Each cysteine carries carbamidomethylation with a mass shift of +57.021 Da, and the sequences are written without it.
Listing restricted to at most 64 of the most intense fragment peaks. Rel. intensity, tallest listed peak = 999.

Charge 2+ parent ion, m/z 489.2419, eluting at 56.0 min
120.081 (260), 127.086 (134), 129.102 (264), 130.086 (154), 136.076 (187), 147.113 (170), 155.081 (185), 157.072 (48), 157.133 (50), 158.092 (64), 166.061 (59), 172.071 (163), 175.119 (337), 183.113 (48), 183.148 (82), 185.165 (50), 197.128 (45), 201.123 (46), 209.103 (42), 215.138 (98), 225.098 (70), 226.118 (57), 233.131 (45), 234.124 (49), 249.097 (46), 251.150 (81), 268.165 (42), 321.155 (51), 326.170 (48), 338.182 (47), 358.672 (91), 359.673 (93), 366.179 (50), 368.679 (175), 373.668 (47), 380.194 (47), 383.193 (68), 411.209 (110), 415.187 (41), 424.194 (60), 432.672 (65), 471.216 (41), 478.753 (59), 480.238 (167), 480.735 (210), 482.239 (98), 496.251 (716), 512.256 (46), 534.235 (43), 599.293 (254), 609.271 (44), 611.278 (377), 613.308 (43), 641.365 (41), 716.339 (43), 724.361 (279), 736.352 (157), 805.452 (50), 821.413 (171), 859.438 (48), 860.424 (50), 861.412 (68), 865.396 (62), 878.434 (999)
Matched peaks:
175.119 y1
338.182 y2
496.251 y4
611.278 y5
724.361 y6
821.413 y7
411.209 y7^2+
878.434 y8
158.092 y1-NH3
321.155 y2-NH3
860.424 y8-H2O
861.412 y8-NH3
226.118 a3
127.086 GP-CO internal
155.081 GP internal
268.165 GPL internal
326.170 PLD internal
383.193 GPLD internal
136.076 imm Y
Matches:
* (ac)-GGPLDGTYR: high
Theoretical neutral mass: 976.4614 Da
Precursor mass error: +8.0 ppm
Matched intensity: 50%
Bond coverage: 7 of 8
From protein: Carbonic anhydrase 2 (CA2, P00918)

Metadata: Taxonomy: Homo sapiens. Recorded for this sample: run type: fraction series; strain: HEK293; material: cells; dose: 250 µg peptide; fraction: 06. Digestion of the proteins employed trypsin. Method used for fragmentation: HCD.